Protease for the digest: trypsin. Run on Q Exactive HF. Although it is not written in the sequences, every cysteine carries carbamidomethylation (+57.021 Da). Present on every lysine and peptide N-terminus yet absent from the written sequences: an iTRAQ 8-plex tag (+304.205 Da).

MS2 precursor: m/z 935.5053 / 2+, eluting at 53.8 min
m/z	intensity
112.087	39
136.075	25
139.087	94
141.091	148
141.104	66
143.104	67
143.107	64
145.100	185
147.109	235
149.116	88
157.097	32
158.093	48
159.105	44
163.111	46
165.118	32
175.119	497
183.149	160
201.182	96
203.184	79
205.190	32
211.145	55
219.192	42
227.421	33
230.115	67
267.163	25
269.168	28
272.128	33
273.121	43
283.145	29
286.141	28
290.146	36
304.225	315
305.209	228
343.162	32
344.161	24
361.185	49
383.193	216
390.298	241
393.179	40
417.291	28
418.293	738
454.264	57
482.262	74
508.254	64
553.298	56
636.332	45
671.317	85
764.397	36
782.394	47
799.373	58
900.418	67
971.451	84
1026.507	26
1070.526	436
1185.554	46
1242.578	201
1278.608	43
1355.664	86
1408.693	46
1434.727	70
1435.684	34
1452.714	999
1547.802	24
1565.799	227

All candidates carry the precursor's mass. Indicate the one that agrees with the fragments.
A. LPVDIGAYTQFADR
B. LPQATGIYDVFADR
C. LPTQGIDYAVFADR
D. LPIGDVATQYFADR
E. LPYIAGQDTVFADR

Option D, LPIGDVATQYFADR. The number of matched b and y ions is 9 for A, 7 for B, 7 for C, 14 for D and 7 for E.

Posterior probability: 0.99
Peak labels:
1452.71 → y13
418.29 → b1
175.12 → y1
1070.53 → y9
390.30 → a1
383.19 → internal-PIGD
1242.58 → y11
183.15 → internal-PI-CO
1355.66 → y12
671.32 → y5
971.45 → y8
482.26 → internal-PIGDV
230.12 → internal-TQ
900.42 → y7
508.25 → y4
799.37 → y6
553.30 → internal-PIGDVA
211.15 → internal-PI
361.19 → y3
158.09 → y1-NH3
1185.55 → y10
273.12 → y2-NH3
393.18 → internal-TQY
112.09 → imm(R-NH3)
290.15 → y2
1435.68 → y13-NH3
343.16 → internal-GDVA
286.14 → internal-IGD
136.08 → imm(Y)
344.16 → y3-NH3